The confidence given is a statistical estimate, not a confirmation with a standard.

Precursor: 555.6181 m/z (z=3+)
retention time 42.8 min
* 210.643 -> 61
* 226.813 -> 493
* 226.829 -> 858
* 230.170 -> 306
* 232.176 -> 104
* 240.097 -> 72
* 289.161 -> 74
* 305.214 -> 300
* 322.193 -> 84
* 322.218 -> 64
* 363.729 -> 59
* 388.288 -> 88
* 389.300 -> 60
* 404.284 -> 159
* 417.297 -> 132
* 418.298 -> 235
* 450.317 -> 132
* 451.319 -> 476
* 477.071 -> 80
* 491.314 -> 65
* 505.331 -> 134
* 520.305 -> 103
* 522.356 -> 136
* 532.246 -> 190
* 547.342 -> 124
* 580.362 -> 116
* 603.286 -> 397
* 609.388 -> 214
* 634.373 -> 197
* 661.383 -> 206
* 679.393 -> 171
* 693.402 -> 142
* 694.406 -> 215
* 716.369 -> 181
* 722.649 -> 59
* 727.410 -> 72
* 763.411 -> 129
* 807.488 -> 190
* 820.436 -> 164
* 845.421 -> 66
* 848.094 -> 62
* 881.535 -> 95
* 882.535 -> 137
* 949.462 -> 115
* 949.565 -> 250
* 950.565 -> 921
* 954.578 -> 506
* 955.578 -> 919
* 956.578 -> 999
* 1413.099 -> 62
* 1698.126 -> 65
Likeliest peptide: [+304.2071]-VTEEGELANENR
Probability: 0.99
Share of listed intensity explained: 18%; Backbone bonds with an ion: 9 of 11; From protein: Porin (Bd2365, Q6MKM3); Protein positions: 347-358; Species: Bdellovibrio bacteriovorus; Observed mass: 1663.832 Da; Order not fixed by the main ion series: N9-E10, N11-R12
Peak assignments:
289.161	y_2
305.214	whole tag
404.284	b_1
505.331	b_2
532.246	y_4
603.286	y_5
634.373	b_3
716.369	y_6
763.411	b_4
820.436	b_5
845.421	y_7

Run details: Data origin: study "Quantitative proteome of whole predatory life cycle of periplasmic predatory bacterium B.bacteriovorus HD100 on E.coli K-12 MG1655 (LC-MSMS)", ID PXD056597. Species of origin: Bdellovibrio bacteriovorus HD100. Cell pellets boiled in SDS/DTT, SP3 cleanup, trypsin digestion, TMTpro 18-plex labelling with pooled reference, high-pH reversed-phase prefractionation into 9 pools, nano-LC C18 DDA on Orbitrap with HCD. The sample: strain: HD100 and K-12 MG1655; material: cell pellet; genotype: wild type; medium: Ca/HEPES buffer. The proteins underwent trypsin digestion. Instrument = Orbitrap Fusion Lumos.